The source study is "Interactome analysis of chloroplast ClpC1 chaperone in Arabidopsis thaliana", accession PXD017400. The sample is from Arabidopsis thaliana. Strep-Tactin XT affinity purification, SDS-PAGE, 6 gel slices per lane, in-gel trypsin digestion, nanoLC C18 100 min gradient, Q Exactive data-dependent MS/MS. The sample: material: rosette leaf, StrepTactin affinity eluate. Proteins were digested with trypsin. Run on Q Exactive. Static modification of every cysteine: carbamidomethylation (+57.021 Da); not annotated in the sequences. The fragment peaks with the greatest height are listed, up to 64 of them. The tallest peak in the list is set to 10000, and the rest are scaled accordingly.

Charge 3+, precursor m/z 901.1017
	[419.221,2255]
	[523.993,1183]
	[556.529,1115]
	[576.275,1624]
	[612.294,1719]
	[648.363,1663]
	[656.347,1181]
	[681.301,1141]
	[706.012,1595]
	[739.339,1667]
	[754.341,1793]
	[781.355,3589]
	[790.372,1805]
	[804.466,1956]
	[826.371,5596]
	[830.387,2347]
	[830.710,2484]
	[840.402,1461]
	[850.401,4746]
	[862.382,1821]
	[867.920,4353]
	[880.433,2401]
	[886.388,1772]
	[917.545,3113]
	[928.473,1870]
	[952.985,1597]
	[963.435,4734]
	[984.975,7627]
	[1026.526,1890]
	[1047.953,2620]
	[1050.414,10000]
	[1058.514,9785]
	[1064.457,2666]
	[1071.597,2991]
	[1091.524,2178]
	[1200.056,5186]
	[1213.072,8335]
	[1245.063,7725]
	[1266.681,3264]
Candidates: {"VLDEEFGIVKGTM(ox)TTTHSYTGDQR": "90%"}
Modified residues: oxidation on M13
Precursor mass error: +4.9 ppm
Explained intensity: 52%
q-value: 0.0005
Stretches of unproven order: V1-L2, D3-E5, I8-V9, K10-T15, T20-D22, Q23-R24
Fragment annotation: [(1058.51, "y19++"), (1213.07, "y22-CH4SO++"), (1245.06, "y22++"), (984.98, "y18++"), (826.37, "y7"), (1200.06, "b22++"), (850.40, "y15++"), (963.44, "y8"), (1064.46, "y9"), (830.39, "y22+++"), (790.37, "b7"), (739.34, "y6"), (576.28, "y5"), (952.99, "y18-CH4SO++")]